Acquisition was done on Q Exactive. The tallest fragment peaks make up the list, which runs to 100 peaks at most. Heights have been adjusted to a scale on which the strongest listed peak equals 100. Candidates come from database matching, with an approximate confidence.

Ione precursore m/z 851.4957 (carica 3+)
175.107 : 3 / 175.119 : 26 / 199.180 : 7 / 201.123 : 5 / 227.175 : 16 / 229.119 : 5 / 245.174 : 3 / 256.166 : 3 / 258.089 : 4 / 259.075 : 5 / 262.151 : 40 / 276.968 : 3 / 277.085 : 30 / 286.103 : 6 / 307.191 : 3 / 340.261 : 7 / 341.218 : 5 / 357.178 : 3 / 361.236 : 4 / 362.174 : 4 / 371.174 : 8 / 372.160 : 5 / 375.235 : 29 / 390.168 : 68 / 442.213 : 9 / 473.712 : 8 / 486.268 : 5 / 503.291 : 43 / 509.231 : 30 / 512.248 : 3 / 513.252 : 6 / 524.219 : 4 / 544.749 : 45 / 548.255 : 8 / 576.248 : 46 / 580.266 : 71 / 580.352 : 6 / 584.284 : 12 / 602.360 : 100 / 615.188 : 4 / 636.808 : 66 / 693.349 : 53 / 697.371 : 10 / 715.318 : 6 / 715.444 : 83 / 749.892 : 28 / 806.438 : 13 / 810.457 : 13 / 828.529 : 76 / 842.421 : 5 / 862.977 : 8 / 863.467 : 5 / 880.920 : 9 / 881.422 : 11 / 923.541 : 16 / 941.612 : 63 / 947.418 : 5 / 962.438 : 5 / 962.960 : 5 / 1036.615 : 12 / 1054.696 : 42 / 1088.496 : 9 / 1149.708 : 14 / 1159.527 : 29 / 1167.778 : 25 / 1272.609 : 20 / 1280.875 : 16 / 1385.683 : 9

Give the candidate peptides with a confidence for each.
1) M(ox)ELWPC(cam)LAAALLLLLLLVQLSR (0.99)

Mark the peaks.
y5	602.36
y6	715.44
y7	828.53
b3	390.17
y8	941.61
b4	576.25
y4	503.29
y9	1054.70
y2	262.15
b2	277.09
b10	1159.53
y3	375.24
y1	175.12
y10	1167.78
b11	1272.61
y11	1280.88
LL internal	227.18
PC(cam)LAAA internal	584.28
b9	1088.50
b12	1385.68
PC(cam)LA internal	442.21
a4	548.26
PC(cam)L internal	371.17
LL-28 internal	199.18
LLL internal	340.26
PC(cam)LAA internal	513.25
LS internal	201.12
b2-18	259.08
LVQ internal	341.22
b3-18	372.16
y4-17	486.27
a3	362.17
PC(cam) internal	258.09
b4-64	512.25
LAA internal	256.17